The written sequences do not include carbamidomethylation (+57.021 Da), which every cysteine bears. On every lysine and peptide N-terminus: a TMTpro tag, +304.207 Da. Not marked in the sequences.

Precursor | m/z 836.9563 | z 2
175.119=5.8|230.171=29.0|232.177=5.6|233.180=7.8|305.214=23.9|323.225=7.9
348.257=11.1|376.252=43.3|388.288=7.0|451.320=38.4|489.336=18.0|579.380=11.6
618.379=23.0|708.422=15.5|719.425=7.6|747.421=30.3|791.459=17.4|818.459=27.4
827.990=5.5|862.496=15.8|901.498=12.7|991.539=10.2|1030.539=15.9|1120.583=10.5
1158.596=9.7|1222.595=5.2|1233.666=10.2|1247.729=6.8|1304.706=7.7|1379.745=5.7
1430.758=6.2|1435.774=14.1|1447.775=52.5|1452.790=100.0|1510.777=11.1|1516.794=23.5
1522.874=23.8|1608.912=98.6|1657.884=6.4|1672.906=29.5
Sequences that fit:
- ALEEAM(+15.99)EQK (confidence 99%)
PTMs: oxidation on M6
Calculated monoisotopic mass: 1671.8999 Da
Matched intensity: 48%
Cleavages seen: 8 of 8
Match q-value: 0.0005
From protein: Myosin-9 (MYH9, P35579)
Protein positions: 1484-1492
Measured neutral mass: 1671.898 Da
Residues whose order the peaks leave open: none
Peak labels: b1 376.252 | y1 451.320 | b4 747.421 | parent 1672.906 | b5 818.459 | whole tag 305.214 | b3 618.379 | b2 489.336 | y4-CH4SO 791.459 | b7-CH4SO 1030.539 | y5-CH4SO 862.496 | y3 708.422 | b6-CH4SO 901.498 | y2 579.380 | a1 348.257 | y7-CH4SO 1120.583 | y6-CH4SO 991.539 | y8-CH4SO 1233.666 | b8-CH4SO 1158.596 | a4 719.425 | b8 1222.595

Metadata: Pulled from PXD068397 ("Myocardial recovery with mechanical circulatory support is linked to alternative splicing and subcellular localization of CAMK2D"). Taxonomy: Homo sapiens. Peptides were produced with trypsin as the protease. Instrument = Q Exactive HF-X. Multiply charged fragments may be listed at their singly charged m/z, since the data were charge-deconvoluted.